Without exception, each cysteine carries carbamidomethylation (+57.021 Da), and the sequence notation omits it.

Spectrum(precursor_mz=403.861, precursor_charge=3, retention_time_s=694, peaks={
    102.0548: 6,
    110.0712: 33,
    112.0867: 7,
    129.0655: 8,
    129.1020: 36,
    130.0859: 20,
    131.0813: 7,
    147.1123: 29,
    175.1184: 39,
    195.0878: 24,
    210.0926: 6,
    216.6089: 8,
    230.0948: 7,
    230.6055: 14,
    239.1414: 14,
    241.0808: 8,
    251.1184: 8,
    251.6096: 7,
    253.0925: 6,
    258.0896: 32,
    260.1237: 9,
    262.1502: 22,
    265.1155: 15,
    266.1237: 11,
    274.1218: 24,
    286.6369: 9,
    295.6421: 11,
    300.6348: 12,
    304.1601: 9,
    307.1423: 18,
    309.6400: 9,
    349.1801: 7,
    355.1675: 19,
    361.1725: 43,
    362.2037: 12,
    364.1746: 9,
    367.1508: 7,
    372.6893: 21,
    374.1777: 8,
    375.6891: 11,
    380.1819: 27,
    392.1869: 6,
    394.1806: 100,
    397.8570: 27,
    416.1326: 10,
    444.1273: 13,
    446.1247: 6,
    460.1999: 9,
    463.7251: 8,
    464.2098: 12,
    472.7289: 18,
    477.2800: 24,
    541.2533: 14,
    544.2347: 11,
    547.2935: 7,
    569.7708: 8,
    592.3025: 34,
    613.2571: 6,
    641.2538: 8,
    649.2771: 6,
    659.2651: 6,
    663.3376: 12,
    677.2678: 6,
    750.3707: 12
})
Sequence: AGHGHSADSSRK
Confidence in the match: 0.99
Chemical formula: C47H76N20O18
Calculated monoisotopic mass: 1208.5646 Da
Share of listed intensity explained: 49%
Bonds covered: 8 of 11
Measured neutral mass: 1208.561 Da
Order not fixed by the main ion series: G4-H5, S9-R11
Fragment matches:
- 147.1123: y(1)
- 477.2800: y(4)
- 239.1414: y(4)(2+)
- 592.3025: y(5)
- 663.3376: y(6)
- 750.3707: y(7)
- 375.6891: y(7)(2+)
- 472.7289: y(9)(2+)
- 541.2533: y(10)(2+)
- 361.1725: y(10)(3+)
- 569.7708: y(11)(2+)
- 380.1819: y(11)(3+)
- 129.0655: b(2)
- 266.1237: b(3)
- 460.1999: b(5)
- 230.6055: b(5)(2+)
- 274.1218: b(6)(2+)
- 309.6400: b(7)(2+)
- 367.1508: b(8)(2+)
- 129.1020: y(1)-18
- 130.0859: y(1)-17
- 463.7251: y(9)-18(2+)
- 265.1155: b(6)-18(2+)
- 300.6348: b(7)-18(2+)
- 397.8570: precursor-18(3+)
- 110.0712: imm(H)
- 112.0867: imm(R-17)

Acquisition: The origin of the sample is Homo sapiens. Conditions of this sample: material: primary fallopian tube epithelial cells. The proteins had been digested by trypsin. Ion dissociation was performed by HCD.